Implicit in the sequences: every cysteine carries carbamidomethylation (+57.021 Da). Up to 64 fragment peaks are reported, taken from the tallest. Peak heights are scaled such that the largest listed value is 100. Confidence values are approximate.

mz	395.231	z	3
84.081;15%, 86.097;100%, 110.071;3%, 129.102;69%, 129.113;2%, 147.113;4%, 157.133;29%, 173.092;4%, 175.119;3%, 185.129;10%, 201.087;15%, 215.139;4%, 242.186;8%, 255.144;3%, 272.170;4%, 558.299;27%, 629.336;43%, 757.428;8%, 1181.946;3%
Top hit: LAELKAGGTAPR
Est. probability: 0.99
Theoretical neutral mass: 1182.6721 Da
Intensity explained: 77%
Cleavages seen: 6 of 11
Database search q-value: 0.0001
Source protein: PspA/IM30 family protein (F6W70_06225, A0AAD3X4A0)
Protein positions: 230-241
Measured neutral mass: 1182.671 Da
Identified fragments:
84.081;15% "imm. K-NH3", 86.097;100% "imm. L/I", 110.071;3% "?", 129.102;69% "?", 129.113;2% "imm. R", 147.113;4% "?", 157.133;29% "a2", 173.092;4% "internal-TA", 175.119;3% "y1", 185.129;10% "b2", 201.087;15% "internal-AE", 215.139;4% "?", 242.186;8% "internal-LK", 255.144;3% "y2-NH3", 272.170;4% "y2", 558.299;27% "y6", 629.336;43% "y7", 757.428;8% "y8", 1181.946;3% "?"

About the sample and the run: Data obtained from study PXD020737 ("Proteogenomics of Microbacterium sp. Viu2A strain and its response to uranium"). Biological source: Microbacterium sp. The proteins underwent trypsin digestion. Mass spectrometer: Q Exactive HF.